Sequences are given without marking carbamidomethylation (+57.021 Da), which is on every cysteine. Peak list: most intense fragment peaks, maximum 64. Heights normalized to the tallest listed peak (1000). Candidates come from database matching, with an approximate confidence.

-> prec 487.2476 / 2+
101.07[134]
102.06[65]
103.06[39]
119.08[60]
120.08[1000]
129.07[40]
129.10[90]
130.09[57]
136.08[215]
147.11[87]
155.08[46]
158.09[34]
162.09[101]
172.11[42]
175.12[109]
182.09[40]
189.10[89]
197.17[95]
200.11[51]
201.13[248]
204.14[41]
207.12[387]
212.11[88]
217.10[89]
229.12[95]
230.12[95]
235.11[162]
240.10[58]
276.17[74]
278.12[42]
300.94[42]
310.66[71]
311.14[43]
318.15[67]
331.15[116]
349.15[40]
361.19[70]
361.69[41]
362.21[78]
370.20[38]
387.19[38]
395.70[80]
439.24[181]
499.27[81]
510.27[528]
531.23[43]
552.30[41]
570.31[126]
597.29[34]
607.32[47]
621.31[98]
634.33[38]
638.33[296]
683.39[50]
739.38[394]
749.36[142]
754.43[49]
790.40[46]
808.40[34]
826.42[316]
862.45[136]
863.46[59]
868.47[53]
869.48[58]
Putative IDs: {"FSTQAYTR": "99%"}
Monoisotopic mass: 972.4665 Da
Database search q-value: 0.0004
From protein: Small ribosomal subunit protein uS14 (rpsZ, A0A2R7ZTP9)
Protein's organism: Carnobacterium divergens
Precursor neutral mass: 972.481 Da
Order taken from the database: none
Ions assigned:
  101.07 immonium Q
  120.08 immonium F
  136.08 immonium Y
  158.09 y1-17
  172.11 internal QA-28
  175.12 y1
  200.11 internal QA
  207.12 a2
  212.11 internal TQ-18
  217.10 b2-18
  230.12 internal TQ
  235.11 b2
  276.17 y2
  310.66 y5-18^2
  318.15 b3-18
  361.19 y6-18^2
  370.20 y6^2
  439.24 y3
  510.27 y4
  621.31 y5-17
  638.33 y5
  739.38 y6
  808.40 y7-18
  826.42 y7
Probable co-eluting peptide: VEQAYNAIAHGTGK, 3+, precursor 486.92. Ions: y1 147.11, y2 204.14, b2 229.12, y4 362.21, y5 499.27, y6 570.31, y7 683.39, y8 754.43

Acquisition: Experimental condition: material: bacterial cells; medium: meat simulation medium; time: exponential growth phase. Proteolysis: trypsin. Note that the data were acquired on Q Exactive HF-X with HCD fragmentation.